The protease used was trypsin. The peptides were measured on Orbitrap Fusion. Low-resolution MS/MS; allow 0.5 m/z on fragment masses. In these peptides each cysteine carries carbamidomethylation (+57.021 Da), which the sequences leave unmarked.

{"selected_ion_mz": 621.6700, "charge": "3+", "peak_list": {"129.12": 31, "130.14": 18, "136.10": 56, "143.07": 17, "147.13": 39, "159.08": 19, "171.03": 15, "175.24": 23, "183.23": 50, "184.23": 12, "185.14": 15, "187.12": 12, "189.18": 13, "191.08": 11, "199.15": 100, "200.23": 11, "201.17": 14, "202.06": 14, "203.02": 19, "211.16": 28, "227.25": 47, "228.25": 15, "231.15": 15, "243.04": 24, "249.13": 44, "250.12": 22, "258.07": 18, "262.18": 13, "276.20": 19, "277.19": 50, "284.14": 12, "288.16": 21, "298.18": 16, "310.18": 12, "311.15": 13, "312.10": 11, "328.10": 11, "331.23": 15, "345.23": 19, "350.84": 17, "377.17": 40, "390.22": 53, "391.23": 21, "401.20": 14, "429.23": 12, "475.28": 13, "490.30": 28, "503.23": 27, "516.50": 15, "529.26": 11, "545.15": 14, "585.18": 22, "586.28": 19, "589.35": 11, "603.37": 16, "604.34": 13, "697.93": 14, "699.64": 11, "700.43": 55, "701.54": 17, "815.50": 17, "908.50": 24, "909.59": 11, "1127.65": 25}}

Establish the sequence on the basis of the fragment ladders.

Precursor: m/z 621.6700; charge: 3+; neutral mass: 1861.988 Da.

In the y series, reading runs from the C-terminus and begins at water plus a proton (19.018):
y1 147.13: +128.11 = K/Q
y2 276.20: +129.07 = E
y3 377.17: +100.97 = T
y4 490.30: +113.13 = L/I
y5 603.37: +113.07 = L/I
y6 700.43: +97.06 = P
y7 815.50: +115.07 = D
End of the y ladder to MH+: 1047.50 = an unread stretch

b series (read from the N-terminus; start 1.007, a proton):
b2 227.25: +226.24 = a gap (could be E + P, or L/I + L/I, in either order)
b3 390.22: +162.97 = Y

Joining the ladders at b 390.22 and y 815.50: 658.28 = an unread stretch

Sequence with mass gaps: (226.24 Da)Y(658.28 Da)DPLLTE(K/Q). L stands for leucine or isoleucine, which have the same mass.

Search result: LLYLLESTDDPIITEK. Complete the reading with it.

Gap 226.24 -> LL (226.168)
Gap 658.28 -> LLESTD (658.317)
Total: 1861.992 Da calculated, 1861.988 Da from the precursor.

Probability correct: 99%
Annotation: a(2) at 199.15, Y immonium at 136.10, y(6) at 700.43, b(3) at 390.22, b(2) at 227.25, y(3) at 377.17, y(1) at 147.13, y(1)-H2O at 129.12, y(4) at 490.30, y(2) at 276.20, y(6)^2+ at 350.84, y(7) at 815.50, y(6) isotope at 701.54, y(5) at 603.37, y(9)^2+ at 516.50, y(3)^2+ at 189.18